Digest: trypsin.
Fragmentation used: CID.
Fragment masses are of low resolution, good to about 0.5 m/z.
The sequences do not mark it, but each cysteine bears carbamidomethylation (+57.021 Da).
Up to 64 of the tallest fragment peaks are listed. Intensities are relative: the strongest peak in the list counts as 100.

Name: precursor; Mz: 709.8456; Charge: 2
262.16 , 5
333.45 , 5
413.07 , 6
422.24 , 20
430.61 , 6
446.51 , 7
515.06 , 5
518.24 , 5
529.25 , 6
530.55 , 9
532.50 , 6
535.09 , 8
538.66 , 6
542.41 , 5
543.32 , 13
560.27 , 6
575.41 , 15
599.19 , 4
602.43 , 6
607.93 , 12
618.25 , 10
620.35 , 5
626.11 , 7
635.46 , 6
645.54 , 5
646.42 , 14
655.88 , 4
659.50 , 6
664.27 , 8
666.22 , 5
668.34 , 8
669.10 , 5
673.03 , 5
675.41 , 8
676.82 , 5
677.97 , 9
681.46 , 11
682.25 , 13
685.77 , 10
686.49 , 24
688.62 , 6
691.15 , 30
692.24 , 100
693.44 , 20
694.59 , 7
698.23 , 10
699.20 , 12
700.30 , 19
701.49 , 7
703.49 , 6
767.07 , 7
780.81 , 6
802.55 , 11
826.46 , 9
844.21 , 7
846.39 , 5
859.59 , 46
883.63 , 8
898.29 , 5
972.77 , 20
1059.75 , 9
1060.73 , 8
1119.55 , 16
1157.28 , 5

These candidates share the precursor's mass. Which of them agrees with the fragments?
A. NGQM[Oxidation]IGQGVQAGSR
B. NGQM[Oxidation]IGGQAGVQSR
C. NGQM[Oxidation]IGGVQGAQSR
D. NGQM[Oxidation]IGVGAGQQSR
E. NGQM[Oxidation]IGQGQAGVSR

D: NGQM[Oxidation]IGVGAGQQSR. In terms of matched b and y ions, the counts are 9 for A, 8 for B, 10 for C, 13 for D and 8 for E.

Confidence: 0.99
Annotation:
y2	262.16
y4	518.24
a5	532.50
b5-H2O	542.41
b5-NH3	543.32
b5	560.27
y5	575.41
y6	646.42
y7-NH3	686.49
y7	703.49
y8	802.55
b9-H2O	826.46
y9	859.59
y10	972.77
y11	1119.55